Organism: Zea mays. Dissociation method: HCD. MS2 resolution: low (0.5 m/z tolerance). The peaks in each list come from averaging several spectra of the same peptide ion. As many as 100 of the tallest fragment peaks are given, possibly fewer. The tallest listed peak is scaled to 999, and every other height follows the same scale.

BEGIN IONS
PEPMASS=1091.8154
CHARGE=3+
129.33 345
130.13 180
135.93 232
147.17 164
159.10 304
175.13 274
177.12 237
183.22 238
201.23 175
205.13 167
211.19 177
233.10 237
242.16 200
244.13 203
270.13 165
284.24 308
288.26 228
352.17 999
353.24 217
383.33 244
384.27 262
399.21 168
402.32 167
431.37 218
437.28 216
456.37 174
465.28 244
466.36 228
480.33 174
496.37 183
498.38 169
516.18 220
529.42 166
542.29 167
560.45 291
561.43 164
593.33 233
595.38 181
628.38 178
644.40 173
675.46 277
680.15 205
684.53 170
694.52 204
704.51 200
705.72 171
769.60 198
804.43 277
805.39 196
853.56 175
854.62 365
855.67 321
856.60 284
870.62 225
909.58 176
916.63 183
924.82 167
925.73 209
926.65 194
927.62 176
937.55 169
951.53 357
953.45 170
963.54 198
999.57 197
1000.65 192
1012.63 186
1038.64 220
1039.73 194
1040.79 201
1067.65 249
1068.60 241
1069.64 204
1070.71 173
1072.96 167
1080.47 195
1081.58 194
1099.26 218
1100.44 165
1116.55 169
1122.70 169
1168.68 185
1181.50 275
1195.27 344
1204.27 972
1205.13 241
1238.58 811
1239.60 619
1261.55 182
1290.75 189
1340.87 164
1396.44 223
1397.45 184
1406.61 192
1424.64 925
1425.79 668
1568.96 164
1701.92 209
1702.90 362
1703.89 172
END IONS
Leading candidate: GFM(+15.99)IQTGDPLGDGTGGQ(+0.98)SIWGTEFEDEFHK
Certainty: 90%
Could also be: GFM(+15.99)IQ(+0.98)TGDPLGDGTGGQSIWGTEFEDEFHK 10%
Modifications: oxidation on M3 and deamidation on Q17
Molecular formula: C144H205N35O51S
Share of listed intensity explained: 43%
Peak assignments for the first candidate: 147.17 = y1, 284.24 = y2, 431.37 = y3, 560.45 = y4, 675.46 = y5, 804.43 = y6, 951.53 = y7, 1080.47 = y8, 1181.50 = y9, 1238.58 = y10, 1424.64 = y11, 769.60 = y12^2, 1204.27 = y22^2, 1290.75 = y24^2, 205.13 = b2, 352.17 = b3, 465.28 = b4, 593.33 = b5, 694.52 = b6, 963.54 = b9, 542.29 = y4-H2O, 1116.55 = b11-NH3, 916.63 = b19-H2O^2, 177.12 = a2, 437.28 = a4, 925.73 = b19^2 or y16-H2O^2, 1406.61 = b14 or y11-H2O, 159.10 = immonium W, 353.24 = b3 iso1, 1239.60 = y10 iso1, 1425.79 = y11 iso1